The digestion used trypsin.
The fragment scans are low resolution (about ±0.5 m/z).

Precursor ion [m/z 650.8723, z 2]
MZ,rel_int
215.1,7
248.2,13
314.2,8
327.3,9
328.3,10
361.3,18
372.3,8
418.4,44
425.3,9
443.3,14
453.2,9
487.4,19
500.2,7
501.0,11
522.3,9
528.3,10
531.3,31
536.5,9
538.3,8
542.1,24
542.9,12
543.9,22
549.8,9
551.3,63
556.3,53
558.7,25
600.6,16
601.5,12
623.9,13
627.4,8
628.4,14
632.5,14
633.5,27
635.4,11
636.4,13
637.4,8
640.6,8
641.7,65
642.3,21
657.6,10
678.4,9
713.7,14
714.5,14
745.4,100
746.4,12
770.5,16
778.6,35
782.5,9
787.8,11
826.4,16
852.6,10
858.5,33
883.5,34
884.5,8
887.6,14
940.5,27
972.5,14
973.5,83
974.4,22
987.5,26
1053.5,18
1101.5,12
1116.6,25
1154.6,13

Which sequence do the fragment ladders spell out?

The 2+ precursor at m/z 650.8723 corresponds to a neutral mass of 1299.730 Da.

Series: y; read from: C-terminus; start: water plus a proton (19.018):
y2 248.2: +229.2 = a gap that may be D + N, or K/Q + T (this step gives no order)
y3 361.3: +113.1 = L/I
y4 418.4: +57.1 = G
y5 531.3: +112.9 = L/I
y7 745.4: +214.1 = a gap that may be D + V, or L/I + T (this step gives no order)
y8 858.5: +113.1 = L/I
y9 987.5: +129.0 = E
y10 1116.6: +129.1 = E
The whole peptide (MH+) lies 184.1 above the last y ion, matching a gap that may be A + L/I, or P + S (this step gives no order)

The b ladder begins at 1.007 (a proton) and is read from the N-terminus:
b ion 314.2: +313.2 = an unread stretch
b ion 443.3: +129.1 = E
b ion 556.3: +113.0 = L/I
b ion 770.5: +214.2 = a gap that may be D + V, or L/I + T (this step gives no order)
b ion 883.5: +113.0 = L/I
b ion 940.5: +57.0 = G
b ion 1053.5: +113.0 = L/I
b ion 1154.6: +101.1 = T
How far from the last b ion to MH+ minus water? 128.1 = K/Q

That gives <gap 184.1>EEL<gap 214.2>LGLT(K/Q); these steps do not settle the rest. Each L may be isoleucine.

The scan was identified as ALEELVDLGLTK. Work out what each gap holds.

184.1: AL, 184.121 by calculation
214.2: VD, 214.095 by calculation
The whole peptide comes to 1299.729 Da, against 1299.730 measured.

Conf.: almost certain, 99%
Peak labels: 248.2 = y(2), 314.2 = b(3), 361.3 = y(3), 418.4 = y(4), 425.3 = b(4)-18, 443.3 = b(4), 528.3 = a(5), 531.3 = y(5), 538.3 = b(5)-18, 556.3 = b(5), 627.4 = a(6), 641.7 = precursor-18(2+), 745.4 = y(7), 746.4 = y(7) M+1, 770.5 = b(7), 858.5 = y(8), 883.5 = b(8), 884.5 = b(8) M+1, 940.5 = b(9), 987.5 = y(9), 1053.5 = b(10), 1116.6 = y(10), 1154.6 = b(11)